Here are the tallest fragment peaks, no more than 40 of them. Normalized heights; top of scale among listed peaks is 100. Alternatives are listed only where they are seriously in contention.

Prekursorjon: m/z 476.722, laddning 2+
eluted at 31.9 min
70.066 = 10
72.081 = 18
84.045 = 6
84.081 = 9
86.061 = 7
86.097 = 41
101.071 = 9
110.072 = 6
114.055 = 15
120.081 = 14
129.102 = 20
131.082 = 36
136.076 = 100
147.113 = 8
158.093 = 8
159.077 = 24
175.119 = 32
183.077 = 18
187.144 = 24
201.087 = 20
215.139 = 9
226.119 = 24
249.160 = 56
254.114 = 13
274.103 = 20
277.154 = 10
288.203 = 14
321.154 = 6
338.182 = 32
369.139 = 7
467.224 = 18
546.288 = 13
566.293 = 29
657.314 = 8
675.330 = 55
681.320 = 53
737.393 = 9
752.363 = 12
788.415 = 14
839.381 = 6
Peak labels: 72.08 = immonium V; 84.05 = immonium E-H2O; 86.06 = a1; 114.06 = b1; 131.08 = internal SA-CO; 136.08 = immonium Y; 158.09 = y1-NH3; 159.08 = internal SA; 175.12 = y1; 183.08 = b2-H2O; 201.09 = b2; 254.11 = b3-H2O; 274.10 = internal SAD; 321.15 = y2-NH3; 338.18 = y2; 369.14 = b4-H2O; 467.22 = y3; 566.29 = y4; 681.32 = y5; 752.36 = y6
Candidate peptides:
  (ac)-ASADVEYR	99%
Mods: acetylation on the N-terminus; Calculated mass: 951.4298 Da; Matched intensity: 57%; Backbone bonds with an ion: 7 of 7; Residues the ladder does not order: none

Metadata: Proteins were proteolysed with trypsin. The instrument used was Q Exactive HF.